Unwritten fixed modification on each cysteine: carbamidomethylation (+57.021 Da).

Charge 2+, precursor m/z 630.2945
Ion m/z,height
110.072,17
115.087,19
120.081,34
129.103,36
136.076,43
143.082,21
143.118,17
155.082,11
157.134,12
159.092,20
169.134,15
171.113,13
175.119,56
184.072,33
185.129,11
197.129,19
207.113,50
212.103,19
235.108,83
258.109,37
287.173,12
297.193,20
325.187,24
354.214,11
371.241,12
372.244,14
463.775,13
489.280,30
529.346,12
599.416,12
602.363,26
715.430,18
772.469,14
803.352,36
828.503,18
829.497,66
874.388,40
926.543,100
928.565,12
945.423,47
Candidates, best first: {"GSGLAASFCSFR": "probable, 90%"}
PTMs: only the fixed ones | Calculated mass: 1258.5765 Da | Precursor mass error: -1.6 ppm | Bonds covered: 4 of 11 | Precursor neutral mass: 1258.574 Da | Peptide ends: one end was not made by the enzyme | Stretches of unproven order: G1-L4, S7-F11
Explained peaks:
F immonium: 120.081
y1: 175.119
b3-H2O: 184.072
y6: 803.352
y7: 874.388
y8: 945.423

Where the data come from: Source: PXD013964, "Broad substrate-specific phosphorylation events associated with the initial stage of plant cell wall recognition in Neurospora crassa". The origin of the sample is Neurospora crassa. Sample details: strain: FGSC 2489; genotype: wild type; medium: Vogel's salts, pre-grown on 2% sucrose; treatment: D-galacturonic acid + L-rhamnose; dose: 1 mM each; time: 2 minute. For digestion, trypsin was used. The spectra were recorded on Q Exactive.